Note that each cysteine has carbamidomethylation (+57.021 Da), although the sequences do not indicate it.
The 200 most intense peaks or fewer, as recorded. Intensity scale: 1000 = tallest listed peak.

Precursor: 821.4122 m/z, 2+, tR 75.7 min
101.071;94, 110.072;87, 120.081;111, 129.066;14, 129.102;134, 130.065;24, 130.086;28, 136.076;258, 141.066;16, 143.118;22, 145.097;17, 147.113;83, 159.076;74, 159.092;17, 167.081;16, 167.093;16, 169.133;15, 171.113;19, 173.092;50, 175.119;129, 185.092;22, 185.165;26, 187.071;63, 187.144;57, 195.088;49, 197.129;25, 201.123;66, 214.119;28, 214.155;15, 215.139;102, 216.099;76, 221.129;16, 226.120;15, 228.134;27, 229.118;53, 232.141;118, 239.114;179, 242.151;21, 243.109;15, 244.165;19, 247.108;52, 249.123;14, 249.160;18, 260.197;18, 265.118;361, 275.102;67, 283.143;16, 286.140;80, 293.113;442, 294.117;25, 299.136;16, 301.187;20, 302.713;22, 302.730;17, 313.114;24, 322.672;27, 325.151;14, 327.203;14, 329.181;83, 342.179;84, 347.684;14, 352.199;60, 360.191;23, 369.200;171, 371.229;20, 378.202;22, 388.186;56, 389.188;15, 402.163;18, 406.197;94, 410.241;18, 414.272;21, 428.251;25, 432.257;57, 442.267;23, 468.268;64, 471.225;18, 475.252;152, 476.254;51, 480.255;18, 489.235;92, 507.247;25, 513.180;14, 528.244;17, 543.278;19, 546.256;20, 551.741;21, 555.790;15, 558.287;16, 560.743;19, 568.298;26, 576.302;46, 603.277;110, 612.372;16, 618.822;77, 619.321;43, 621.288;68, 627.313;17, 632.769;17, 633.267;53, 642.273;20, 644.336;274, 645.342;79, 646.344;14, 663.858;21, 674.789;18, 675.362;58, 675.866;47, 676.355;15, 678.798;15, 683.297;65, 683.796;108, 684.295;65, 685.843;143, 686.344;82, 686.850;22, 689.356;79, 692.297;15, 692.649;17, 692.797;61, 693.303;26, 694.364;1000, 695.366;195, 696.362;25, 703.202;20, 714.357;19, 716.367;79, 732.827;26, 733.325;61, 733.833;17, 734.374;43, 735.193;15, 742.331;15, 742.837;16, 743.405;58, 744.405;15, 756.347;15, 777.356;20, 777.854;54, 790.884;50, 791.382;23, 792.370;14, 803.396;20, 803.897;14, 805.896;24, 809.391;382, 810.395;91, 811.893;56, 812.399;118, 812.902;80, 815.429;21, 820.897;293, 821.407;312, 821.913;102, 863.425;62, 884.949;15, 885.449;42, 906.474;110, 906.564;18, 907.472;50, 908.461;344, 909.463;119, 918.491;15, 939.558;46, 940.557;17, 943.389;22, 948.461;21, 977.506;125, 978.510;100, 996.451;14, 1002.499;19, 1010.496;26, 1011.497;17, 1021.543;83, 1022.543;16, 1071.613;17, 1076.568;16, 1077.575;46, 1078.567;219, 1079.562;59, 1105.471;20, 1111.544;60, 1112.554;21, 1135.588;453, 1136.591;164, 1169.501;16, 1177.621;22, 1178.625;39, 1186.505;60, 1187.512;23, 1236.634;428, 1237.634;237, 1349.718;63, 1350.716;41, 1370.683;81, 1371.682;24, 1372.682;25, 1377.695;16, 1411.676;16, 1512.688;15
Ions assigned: 175.12 y1 | 232.14 y2 | 369.20 y3 | 468.27 y4 | 694.36 y6 | 809.39 y7 | 908.46 y8 | 1021.54 y9 | 1078.57 y10 | 1135.59 y11 | 568.30 y11 2+ | 1236.63 y12 | 618.82 y12 2+ | 1349.72 y13 | 675.36 y13 2+ | 293.11 b2 | 406.20 b3 | 507.25 b4 | 621.29 b6 | 734.37 b7 | 948.46 b9 | 676.36 y6-H2O | 792.37 y7-NH3 | 275.10 b2-H2O | 388.19 b3-H2O | 489.24 b4-H2O | 546.26 b5-H2O | 603.28 b6-H2O | 716.37 b7-H2O | 815.43 b8-H2O | 265.12 a2 | 378.20 a3 | 141.07 TG-H2O internal | 143.12 GL-CO internal | 159.08 TG internal | 167.09 HG-CO internal | 171.11 GL internal | 187.14 LT-CO internal | 195.09 HG internal | 197.13 LT-H2O internal | 201.12 EV-CO internal | 215.14 LT internal | 216.10 TGG internal | 228.13 GGL internal | 229.12 EV internal | 327.20 GGLV internal | 329.18 LTGG internal | 110.07 imm. H | 136.08 imm. Y | 294.12 b2 isotope | 389.19 b3-H2O isotope | 619.32 y12 2+ isotope | 675.87 y13 2+ isotope | 695.37 y6 isotope | 810.40 y7 isotope | 909.46 y8 isotope | 1022.54 y9 isotope | 1079.56 y10 isotope | 1136.59 y11 isotope | 1237.63 y12 isotope | 1350.72 y13 isotope
Match: Q(deam)YLTGGLVDPEVHGR
Probability: 0.99
Next best: none close
PTMs: deamidation on Q1; Formula: C72H112N20O24; Theoretical neutral mass: 1640.8158 Da; Source protein: Desmoplakin (DSP, P15924); Protein positions: 2730-2744; Species: Homo sapiens; Neutral mass: 1640.810 Da
Looks chimeric with: THIQDNHDGTYTVAYVPDVTGR, 3+, precursor 820.39. Ions: 239.11 b2 | 352.20 b3 | 432.26 y4 | 480.26 b4 | 644.34 y6 | 743.41 y7 | 906.47 y8 | 977.51 y9 | 1076.57 y10 | 1177.62 y11

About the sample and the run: The origin of the sample is Homo sapiens. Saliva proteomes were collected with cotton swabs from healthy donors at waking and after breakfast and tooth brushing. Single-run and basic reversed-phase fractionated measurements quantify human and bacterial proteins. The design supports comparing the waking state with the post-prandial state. Recorded for this sample: material: saliva; clinical group: healthy; fraction: 4. Which fragmentation method? HCD.